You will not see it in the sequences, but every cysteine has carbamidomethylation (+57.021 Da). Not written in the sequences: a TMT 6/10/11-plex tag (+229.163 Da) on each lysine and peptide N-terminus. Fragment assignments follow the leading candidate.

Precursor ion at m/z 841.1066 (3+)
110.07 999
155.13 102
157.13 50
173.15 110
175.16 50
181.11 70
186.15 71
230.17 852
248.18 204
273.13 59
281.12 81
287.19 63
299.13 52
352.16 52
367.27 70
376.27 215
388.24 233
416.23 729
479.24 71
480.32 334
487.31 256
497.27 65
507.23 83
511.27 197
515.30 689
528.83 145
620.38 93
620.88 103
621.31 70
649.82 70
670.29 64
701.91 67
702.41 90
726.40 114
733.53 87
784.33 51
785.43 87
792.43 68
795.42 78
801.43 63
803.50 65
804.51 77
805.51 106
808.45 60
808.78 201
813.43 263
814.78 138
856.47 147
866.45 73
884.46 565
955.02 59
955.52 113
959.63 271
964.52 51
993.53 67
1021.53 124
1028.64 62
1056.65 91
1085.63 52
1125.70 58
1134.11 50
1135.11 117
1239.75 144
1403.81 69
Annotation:
  376.27 y1 +K
  733.53 y2 +K
  367.27 y2 2+
  959.63 y4 +PE
  480.32 y4 2+
  287.19 b1 +G
  416.23 b2 +E
  515.30 b3 +V
  726.40 b6 +PGG
  813.43 b7 +S
  884.46 b8 +A
  1021.53 b9 +H
  511.27 b9 2+
  621.31 b11 2+ +YG
  649.82 b12 2+ +G
  1028.64 y5-H3PO4
  1125.70 y6-H3PO4
  1239.75 y8-H3PO4
  620.38 y8-H3PO4 2+
  701.91 y9-H3PO4 2+
  955.02 y15-H3PO4 2+
  795.42 b7-H2O
  866.45 b8-H2O
  388.24 a2
  487.31 a3
  785.43 a7
  856.47 a8
  993.53 a9
  808.45 precursor-H3PO4 3+
  299.13 int(PGGS)
  507.23 int(PGGSAH)
  110.07 immonium H
  230.17 tag ion
  620.88 y8-H3PO4 2+ isotope
  702.41 y9-H3PO4 2+ isotope
  955.52 y15-H3PO4 2+ isotope
ID: GEVPGGSAHYGGPS[Phospho]PEKK (very high, 99%)
Mods: phosphorylation on S14; Calculated mass: 2520.2982 Da; Error: -0.1 ppm; Explained intensity: 76%; Bonds covered: 12 of 17; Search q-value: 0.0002; Protein match: ATP-dependent DNA helicase Q5 (RECQL5, O94762); Organism: Homo sapiens; Neutral mass: 2520.298 Da; Residues the ladder does not order: P4-G6, Y10-G11, P13-S14, P15-E16

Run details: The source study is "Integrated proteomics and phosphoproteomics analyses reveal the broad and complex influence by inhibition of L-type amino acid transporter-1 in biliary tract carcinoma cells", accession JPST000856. Sample organism: Homo sapiens. Sample details: strain: HuCCT1; material: biliary tract cancer cells; extract: IMAC phosphopeptide enrichment. enzyme=trypsin. Acquisition was done on Q Exactive.